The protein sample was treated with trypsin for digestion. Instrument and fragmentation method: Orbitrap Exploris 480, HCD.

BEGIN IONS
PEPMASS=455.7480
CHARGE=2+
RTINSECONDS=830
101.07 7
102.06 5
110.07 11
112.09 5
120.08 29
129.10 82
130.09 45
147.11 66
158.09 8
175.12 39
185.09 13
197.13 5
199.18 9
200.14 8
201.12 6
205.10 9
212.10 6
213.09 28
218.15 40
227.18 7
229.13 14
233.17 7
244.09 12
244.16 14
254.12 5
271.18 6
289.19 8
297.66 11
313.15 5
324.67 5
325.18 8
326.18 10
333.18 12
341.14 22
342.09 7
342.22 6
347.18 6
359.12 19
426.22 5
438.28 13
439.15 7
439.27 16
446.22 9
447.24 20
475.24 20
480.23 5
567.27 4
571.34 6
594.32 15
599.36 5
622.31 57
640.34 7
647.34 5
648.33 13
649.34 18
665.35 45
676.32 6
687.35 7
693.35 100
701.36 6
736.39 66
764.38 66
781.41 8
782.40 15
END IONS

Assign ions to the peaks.
147.11,y1 +K
218.15,y2 +A
289.19,y3 +A
640.34,y6 +GFF
475.24,b4
622.31,b5 +F
693.35,b6 +A
347.18,b6++
764.38,b7 +A
129.10,y1-H2O
130.09,y1-NH3
200.14,y2-H2O
201.12,y2-NH3
271.18,y3-H2O
254.12,b2-NH3
676.32,b6-NH3
594.32,a5
665.35,a6
736.39,a7
447.24,precursor-NH3++
205.10,int(GF)
112.09,immonium R-NH3
120.08,immonium F

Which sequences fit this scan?
NRGFFAAK
P(correct): 99%
Next best: n/a

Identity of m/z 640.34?
The signal at m/z 640.34 is annotated y6: the last 6 residues (GFFAAK), charge 1+.